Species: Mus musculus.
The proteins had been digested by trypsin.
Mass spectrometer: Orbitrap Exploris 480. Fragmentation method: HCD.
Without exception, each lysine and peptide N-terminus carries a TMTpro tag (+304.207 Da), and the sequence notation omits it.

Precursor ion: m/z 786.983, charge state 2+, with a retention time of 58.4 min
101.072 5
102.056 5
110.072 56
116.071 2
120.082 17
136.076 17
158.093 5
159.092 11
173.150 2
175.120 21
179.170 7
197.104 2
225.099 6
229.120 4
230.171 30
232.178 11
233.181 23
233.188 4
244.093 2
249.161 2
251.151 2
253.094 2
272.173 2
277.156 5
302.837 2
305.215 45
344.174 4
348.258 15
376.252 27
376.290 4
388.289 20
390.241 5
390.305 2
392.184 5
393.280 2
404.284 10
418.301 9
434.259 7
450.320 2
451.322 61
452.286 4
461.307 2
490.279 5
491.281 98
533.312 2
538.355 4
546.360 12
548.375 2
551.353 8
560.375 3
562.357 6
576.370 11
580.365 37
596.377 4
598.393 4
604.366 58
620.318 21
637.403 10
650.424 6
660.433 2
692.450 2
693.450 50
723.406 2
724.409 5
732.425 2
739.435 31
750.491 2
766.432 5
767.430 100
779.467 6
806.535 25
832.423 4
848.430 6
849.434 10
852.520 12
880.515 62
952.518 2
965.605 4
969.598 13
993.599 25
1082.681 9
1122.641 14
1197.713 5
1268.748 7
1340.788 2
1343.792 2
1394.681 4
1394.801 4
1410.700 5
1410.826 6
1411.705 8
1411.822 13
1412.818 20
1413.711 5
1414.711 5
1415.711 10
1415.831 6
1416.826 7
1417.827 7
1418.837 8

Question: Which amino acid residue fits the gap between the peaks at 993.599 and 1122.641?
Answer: Delta = 129.042; match: glutamate (E) (residue mass 129.043).

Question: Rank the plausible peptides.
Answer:
1) ADLYILEK, very high, 99%

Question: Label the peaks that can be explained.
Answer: 102.056 imm(E); 136.076 imm(Y); 229.120 internal DL; 249.161 internal LY-CO; 277.156 internal LY; 305.215 tag ion; 348.258 a(1); 376.252 b(1); 390.241 internal LYI; 392.184 internal DLY; 451.322 y(1); 491.281 b(2); 562.357 y(2)-H2O; 576.370 a(3); 580.365 y(2); 604.366 b(3); 693.450 y(3); 739.435 a(4); 767.430 b(4); 806.535 y(4); 852.520 a(5); 880.515 b(5); 965.605 a(6); 969.598 y(5); 993.599 b(6); 1082.681 y(6); 1122.641 b(7); 1197.713 y(7)

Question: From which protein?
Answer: Transcription elongation factor, mitochondrial (Tefm, Q5SSK3), residues 228 to 235.